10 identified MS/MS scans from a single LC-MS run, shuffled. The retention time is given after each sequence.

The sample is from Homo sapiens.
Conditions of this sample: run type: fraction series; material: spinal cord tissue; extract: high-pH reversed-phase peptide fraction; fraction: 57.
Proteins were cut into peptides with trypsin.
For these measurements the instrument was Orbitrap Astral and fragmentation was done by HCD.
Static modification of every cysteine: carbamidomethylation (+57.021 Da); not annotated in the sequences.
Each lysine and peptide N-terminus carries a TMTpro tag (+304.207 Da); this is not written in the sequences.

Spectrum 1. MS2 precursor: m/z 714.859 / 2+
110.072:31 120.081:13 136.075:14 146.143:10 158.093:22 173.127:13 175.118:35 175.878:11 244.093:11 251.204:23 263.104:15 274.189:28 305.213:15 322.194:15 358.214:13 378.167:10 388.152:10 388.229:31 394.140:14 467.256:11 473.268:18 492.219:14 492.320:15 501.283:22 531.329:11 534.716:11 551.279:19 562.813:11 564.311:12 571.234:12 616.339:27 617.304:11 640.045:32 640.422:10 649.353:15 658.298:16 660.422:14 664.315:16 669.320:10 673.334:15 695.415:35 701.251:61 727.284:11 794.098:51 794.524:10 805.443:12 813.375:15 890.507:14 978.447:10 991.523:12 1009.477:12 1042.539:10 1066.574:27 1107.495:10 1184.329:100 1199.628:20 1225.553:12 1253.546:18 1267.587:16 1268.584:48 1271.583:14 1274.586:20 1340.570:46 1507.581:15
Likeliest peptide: DMFDLDNVR 99%
Matched peaks: 120.08 = immonium F, 158.09 = y1-NH3, 175.12 = y1, 274.19 = y2, 305.21 = whole tag, 388.23 = y3, 551.28 = b2, 616.34 = y5, 813.38 = b4, 1009.48 = y8
RT (min): 8.5

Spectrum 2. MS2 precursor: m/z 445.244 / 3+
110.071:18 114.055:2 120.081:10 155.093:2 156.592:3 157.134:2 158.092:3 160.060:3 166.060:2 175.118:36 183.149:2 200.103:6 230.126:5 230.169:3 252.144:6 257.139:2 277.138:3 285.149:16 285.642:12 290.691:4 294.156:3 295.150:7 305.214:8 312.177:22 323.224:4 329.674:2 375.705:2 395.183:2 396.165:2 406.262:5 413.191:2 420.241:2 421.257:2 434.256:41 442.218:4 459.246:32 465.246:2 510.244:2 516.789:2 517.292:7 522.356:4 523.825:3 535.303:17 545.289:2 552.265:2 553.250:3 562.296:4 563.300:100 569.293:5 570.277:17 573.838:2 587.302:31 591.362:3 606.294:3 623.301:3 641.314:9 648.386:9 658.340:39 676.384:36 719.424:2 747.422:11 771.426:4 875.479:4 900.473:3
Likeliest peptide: EELAQFHR 99%
Matched peaks: 110.07 = immonium H, 120.08 = immonium F, 156.59 = y2(2+), 158.09 = y1-NH3, 175.12 = y1, 200.10 = internal AQ, 230.13 = y3(2+), 285.64 = y4-NH3(2+), 294.16 = y4(2+), 295.15 = y2-NH3, 305.21 = whole tag, 312.18 = y2, 329.67 = y5(2+), 406.26 = a1, 413.19 = internal QFH, 434.26 = b1, 442.22 = y3-NH3, 459.25 = y3, 535.30 = a2, 545.29 = b2-H2O, 563.30 = b2, 569.29 = y4-H2O, 570.28 = y4-NH3, 587.30 = y4, 641.31 = y5-NH3, 648.39 = a3, 658.34 = y5, 676.38 = b3, 719.42 = a4, 747.42 = b4, 771.43 = y6, 875.48 = b5, 900.47 = y7
RT (min): 2.3

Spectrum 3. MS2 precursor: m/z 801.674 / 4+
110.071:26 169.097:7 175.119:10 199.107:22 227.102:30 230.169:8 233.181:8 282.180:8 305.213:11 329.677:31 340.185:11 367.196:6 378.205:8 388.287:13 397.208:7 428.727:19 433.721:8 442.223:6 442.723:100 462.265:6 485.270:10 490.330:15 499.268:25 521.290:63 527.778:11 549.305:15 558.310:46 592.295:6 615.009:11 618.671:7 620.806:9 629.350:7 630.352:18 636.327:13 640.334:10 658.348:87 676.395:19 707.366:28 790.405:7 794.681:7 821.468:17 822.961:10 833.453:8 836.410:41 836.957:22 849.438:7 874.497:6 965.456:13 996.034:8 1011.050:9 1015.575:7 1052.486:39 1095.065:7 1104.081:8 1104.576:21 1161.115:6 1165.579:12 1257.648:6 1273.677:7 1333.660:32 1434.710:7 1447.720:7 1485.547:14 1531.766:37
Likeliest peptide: TDHPEIGEGKPTPALSEEASSSSIR 99%
Matched peaks: 110.07 = immonium H, 169.10 = internal PA, 175.12 = y1, 199.11 = internal PT, 227.10 = internal PE, 282.18 = internal PAL, 305.21 = whole tag, 329.68 = b3(2+), 340.19 = internal PEI, 367.20 = internal PTPA, 378.21 = b4(2+), 397.21 = internal PEIG, 433.72 = b5-H2O(2+), 442.72 = b5(2+), 462.27 = y4, 490.33 = internal GK, 499.27 = b6(2+), 521.29 = b2, 527.78 = b7(2+), 549.31 = y5, 558.31 = b10(3+), 592.30 = b8(2+), 620.81 = b9(2+), 630.35 = a3, 636.33 = y6, 640.33 = b3-H2O, 658.35 = b3, 676.40 = internal GEGK, 707.37 = y7, 836.41 = y8, 836.96 = b10(2+), 849.44 = y22(3+), 965.46 = y9, 1011.05 = y17(2+), 1052.49 = y10, 1095.07 = y19-H2O(2+), 1104.08 = y19(2+), 1165.58 = y11, 1273.68 = y22(2+), 1333.66 = y13, 1434.71 = y14, 1531.77 = y15
RT (min): 4.5

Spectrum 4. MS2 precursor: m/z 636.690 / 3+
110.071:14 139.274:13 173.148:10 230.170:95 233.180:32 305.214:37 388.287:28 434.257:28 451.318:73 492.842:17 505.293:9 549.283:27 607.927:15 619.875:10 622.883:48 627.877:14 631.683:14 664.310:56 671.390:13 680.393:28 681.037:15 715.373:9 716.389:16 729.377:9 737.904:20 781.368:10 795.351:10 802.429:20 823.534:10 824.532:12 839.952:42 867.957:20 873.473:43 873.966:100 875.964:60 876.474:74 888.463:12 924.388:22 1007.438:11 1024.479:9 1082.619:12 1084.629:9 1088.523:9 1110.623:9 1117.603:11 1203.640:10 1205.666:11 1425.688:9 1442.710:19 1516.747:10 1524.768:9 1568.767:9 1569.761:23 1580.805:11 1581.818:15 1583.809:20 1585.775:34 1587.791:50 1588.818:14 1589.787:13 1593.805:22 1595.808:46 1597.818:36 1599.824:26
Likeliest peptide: EDDMETKK 99%
Matched peaks: 305.21 = whole tag, 434.26 = b1, 451.32 = y1, 492.84 = y3(2+), 549.28 = b2, 622.88 = y5(2+), 664.31 = b3, 671.39 = y6-H2O(2+), 680.39 = y6(2+), 729.38 = b7(2+), 737.90 = y7(2+), 795.35 = b4, 924.39 = b5, 1007.44 = b6-H2O
RT (min): 2.2

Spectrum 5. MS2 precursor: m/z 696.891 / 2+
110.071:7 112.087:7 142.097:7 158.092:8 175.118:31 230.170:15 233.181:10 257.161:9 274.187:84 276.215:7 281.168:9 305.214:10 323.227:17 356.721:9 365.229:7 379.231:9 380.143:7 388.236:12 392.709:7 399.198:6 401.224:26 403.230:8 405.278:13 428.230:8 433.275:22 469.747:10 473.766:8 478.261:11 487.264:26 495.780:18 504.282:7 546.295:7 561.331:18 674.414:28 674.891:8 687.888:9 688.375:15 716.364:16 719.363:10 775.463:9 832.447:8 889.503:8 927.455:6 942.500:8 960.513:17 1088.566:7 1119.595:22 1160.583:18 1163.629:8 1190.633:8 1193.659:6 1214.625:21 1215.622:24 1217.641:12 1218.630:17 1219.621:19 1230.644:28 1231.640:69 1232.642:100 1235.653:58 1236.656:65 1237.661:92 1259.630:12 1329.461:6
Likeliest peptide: QQLTNTEVR 99%
Matched peaks: 112.09 = immonium R-NH3, 158.09 = y1-NH3, 175.12 = y1, 257.16 = y2-NH3, 274.19 = y2, 305.21 = whole tag, 403.23 = y3, 405.28 = a1, 433.28 = b1, 504.28 = y4, 561.33 = b2, 674.41 = b3, 687.89 = precursor-H2O(2+), 688.38 = precursor-NH3(2+), 719.36 = y6, 775.46 = b4, 832.45 = y7, 889.50 = b5, 942.50 = y8-H2O, 960.51 = y8, 1119.60 = b7
RT (min): 1.8

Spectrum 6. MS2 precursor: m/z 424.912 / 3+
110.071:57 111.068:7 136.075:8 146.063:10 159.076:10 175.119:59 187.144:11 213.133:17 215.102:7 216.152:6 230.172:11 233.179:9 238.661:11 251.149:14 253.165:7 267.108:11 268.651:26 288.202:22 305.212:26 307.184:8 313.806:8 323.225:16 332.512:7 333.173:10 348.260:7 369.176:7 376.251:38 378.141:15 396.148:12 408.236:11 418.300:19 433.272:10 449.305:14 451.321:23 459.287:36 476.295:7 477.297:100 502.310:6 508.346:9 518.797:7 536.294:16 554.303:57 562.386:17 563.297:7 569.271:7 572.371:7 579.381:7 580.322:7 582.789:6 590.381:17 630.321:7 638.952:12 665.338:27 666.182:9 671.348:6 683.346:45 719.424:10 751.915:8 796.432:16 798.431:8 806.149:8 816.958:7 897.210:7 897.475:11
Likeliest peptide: ATLEEHLR 99%
Matched peaks: 110.07 = immonium H, 175.12 = y1, 213.13 = y3(2+), 251.15 = internal HL, 267.11 = internal EH, 268.65 = y4-H2O(2+), 288.20 = y2, 305.21 = whole tag, 333.17 = y5-H2O(2+), 376.25 = b1, 378.14 = internal EEH-H2O, 396.15 = internal EEH, 408.24 = y3-NH3, 449.31 = a2, 459.29 = b2-H2O, 477.30 = b2, 536.29 = y4-H2O, 554.30 = y4, 562.39 = a3, 572.37 = b3-H2O, 590.38 = b3, 665.34 = y5-H2O, 683.35 = y5, 719.42 = b4, 796.43 = y6, 897.48 = y7
RT (min): 2.0

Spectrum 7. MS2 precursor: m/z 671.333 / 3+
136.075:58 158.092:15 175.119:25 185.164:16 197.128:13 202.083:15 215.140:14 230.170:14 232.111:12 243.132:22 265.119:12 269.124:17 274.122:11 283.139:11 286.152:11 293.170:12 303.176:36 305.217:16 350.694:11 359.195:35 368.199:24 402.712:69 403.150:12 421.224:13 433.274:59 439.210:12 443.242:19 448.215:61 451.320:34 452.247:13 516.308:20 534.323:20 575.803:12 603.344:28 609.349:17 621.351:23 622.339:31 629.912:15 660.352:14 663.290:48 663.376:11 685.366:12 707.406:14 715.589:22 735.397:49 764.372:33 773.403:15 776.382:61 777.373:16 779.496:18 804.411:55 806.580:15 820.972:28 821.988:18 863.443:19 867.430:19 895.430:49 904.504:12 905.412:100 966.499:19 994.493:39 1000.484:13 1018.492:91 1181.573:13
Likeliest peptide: QTSNCVLEICAEQR 99%
Matched peaks: 158.09 = y1-NH3, 175.12 = y1, 202.08 = internal SN, 215.14 = internal LE-CO, 243.13 = internal LE, 274.12 = internal IC, 286.15 = y2-NH3, 303.18 = y2, 305.22 = whole tag, 433.27 = b1, 516.31 = b2-H2O, 534.32 = b2, 603.34 = b3-H2O, 621.35 = b3, 663.29 = y5, 735.40 = b4, 776.38 = y6, 867.43 = a5, 895.43 = b5, 905.41 = y7, 966.50 = a6, 994.49 = b6, 1000.48 = y8-H2O, 1018.49 = y8
RT (min): 4.5

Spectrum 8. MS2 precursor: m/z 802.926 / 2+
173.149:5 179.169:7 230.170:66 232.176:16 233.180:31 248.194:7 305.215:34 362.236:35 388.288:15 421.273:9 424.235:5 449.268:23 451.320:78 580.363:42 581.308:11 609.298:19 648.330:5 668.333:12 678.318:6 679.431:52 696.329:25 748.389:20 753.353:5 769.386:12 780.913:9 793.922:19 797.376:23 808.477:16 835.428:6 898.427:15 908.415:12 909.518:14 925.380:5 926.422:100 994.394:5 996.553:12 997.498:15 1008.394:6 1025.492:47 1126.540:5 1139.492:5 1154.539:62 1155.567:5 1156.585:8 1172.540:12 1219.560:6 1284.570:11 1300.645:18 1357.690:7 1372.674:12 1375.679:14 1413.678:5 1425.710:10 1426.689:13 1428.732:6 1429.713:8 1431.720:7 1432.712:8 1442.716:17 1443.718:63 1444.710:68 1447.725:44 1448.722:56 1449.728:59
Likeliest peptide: GSCSTEVEK 99%
Matched peaks: 305.22 = whole tag, 362.24 = b1, 421.27 = a2, 449.27 = b2, 451.32 = y1, 580.36 = y2, 581.31 = a3, 609.30 = b3, 668.33 = a4, 678.32 = b4-H2O, 679.43 = y3, 696.33 = b4, 769.39 = a5, 793.92 = precursor-H2O(2+), 797.38 = b5, 808.48 = y4, 898.43 = a6, 908.42 = b6-H2O, 909.52 = y5, 926.42 = b6, 996.55 = y6, 997.50 = a7, 1025.49 = b7, 1126.54 = a8, 1154.54 = b8, 1156.59 = y7
RT (min): 1.8

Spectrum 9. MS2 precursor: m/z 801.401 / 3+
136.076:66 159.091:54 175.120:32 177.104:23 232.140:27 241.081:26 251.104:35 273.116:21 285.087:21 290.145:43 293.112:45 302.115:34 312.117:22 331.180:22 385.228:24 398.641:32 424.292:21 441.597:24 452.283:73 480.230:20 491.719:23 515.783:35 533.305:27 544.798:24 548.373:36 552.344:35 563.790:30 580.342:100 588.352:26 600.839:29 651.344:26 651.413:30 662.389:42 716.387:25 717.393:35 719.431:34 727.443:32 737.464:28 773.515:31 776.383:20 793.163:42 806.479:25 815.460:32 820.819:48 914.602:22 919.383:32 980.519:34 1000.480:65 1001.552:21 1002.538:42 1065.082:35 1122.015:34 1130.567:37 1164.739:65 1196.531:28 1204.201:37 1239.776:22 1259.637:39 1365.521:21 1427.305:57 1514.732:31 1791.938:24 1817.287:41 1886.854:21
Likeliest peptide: FQVWDYEEGEVEALLDR 99%
Matched peaks: 136.08 = immonium Y, 159.09 = immonium W, 175.12 = y1, 273.12 = y2-NH3, 290.15 = y2, 424.29 = a1, 452.28 = b1, 552.34 = a2, 580.34 = b2, 651.41 = a3, 662.39 = b3-NH3, 716.39 = y6, 815.46 = y7, 980.52 = b5, 1130.57 = y10, 1886.85 = b13
RT (min): 15.3

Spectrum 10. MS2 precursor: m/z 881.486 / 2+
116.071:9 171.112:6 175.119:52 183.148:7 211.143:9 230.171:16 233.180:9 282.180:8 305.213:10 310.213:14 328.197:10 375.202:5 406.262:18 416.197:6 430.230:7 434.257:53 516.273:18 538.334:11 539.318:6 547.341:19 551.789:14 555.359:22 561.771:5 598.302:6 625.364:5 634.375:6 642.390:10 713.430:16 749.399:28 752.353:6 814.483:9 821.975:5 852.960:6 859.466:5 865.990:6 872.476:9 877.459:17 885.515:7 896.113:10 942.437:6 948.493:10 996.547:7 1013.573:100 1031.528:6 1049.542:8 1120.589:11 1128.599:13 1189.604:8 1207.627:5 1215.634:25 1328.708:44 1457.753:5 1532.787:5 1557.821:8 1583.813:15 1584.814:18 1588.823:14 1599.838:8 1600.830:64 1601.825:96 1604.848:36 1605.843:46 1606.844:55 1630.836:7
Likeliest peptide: ELSDQATASPIVAR 99%
Matched peaks: 171.11 = internal VA, 175.12 = y1, 183.15 = internal PI-CO, 211.14 = internal PI, 305.21 = whole tag, 310.21 = internal PIV, 328.20 = y3-NH3, 406.26 = a1, 434.26 = b1, 538.33 = y5-NH3, 547.34 = b2, 555.36 = y5, 625.36 = y6-NH3, 634.38 = b3, 642.39 = y6, 713.43 = y7, 749.40 = b4, 814.48 = y8, 872.48 = precursor-H2O(2+), 877.46 = b5, 885.52 = y9, 948.49 = b6, 996.55 = y10-NH3, 1013.57 = y10, 1031.53 = b7-H2O, 1049.54 = b7, 1120.59 = b8, 1128.60 = y11, 1189.60 = b9-H2O, 1215.63 = y12, 1328.71 = y13
RT (min): 4.7